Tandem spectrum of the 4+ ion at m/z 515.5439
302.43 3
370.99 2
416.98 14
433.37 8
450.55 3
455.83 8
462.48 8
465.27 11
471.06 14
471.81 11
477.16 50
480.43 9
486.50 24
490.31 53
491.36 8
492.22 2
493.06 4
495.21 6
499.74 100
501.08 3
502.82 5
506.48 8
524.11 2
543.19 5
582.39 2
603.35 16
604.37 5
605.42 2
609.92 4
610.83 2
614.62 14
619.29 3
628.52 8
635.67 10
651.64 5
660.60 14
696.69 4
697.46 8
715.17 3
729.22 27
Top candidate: [TMT6plex]-FELGRPAAM[Oxidation]THLGGK[TMT6plex]
Estimated probability: 99%
Mods: a TMT 6/10/11-plex tag on the N-terminus, oxidation on M9 and a TMT 6/10/11-plex tag on K15
Molecular formula: C86[13C]8H153N23[15N]2O24S
Theoretical neutral mass: 2058.1450 Da
Error: +0.7 ppm
Taxon: Paratrimastix pyriformis
Residues the ladder does not order: F1-E2, G4-R5, A7-M9, G14-K15
Fragment ions:
302.43 3 ?
370.99 2 ?
416.98 14 b5++
433.37 8 y2
450.55 3 ?
455.83 8 ?
462.48 8 ?
465.27 11 b6++
471.06 14 ?
471.81 11 ?
477.16 50 ?
480.43 9 ?
486.50 24 b11+++ or y7-NH3++
490.31 53 y3
491.36 8 y3 13C
492.22 2 ?
493.06 4 ?
495.21 6 ?
499.74 100 ?
501.08 3 ?
502.82 5 ?
506.48 8 b2
524.11 2 ?
543.19 5 ?
582.39 2 ?
603.35 16 y4
604.37 5 y4 13C
605.42 2 ?
609.92 4 b9++
610.83 2 ?
614.62 14 y10++
619.29 3 b3
628.52 8 ?
635.67 10 ?
651.64 5 ?
660.60 14 b10++
696.69 4 ?
697.46 8 ?
715.17 3 ?
729.22 27 b11++

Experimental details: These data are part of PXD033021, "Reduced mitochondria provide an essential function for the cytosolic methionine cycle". The sample was prepared from Paratrimastix pyriformis. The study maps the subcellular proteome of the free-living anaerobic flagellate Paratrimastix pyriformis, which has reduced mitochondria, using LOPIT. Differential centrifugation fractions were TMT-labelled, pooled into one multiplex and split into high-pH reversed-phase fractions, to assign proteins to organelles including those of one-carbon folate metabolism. Sample details: material: cells; tmt channels: differential centrifugation subcellular fractions (LOPIT). The enzyme used for digestion was trypsin. Recorded with CID fragmentation (instrument: Orbitrap Fusion). MS2 resolution: low (0.5 m/z tolerance).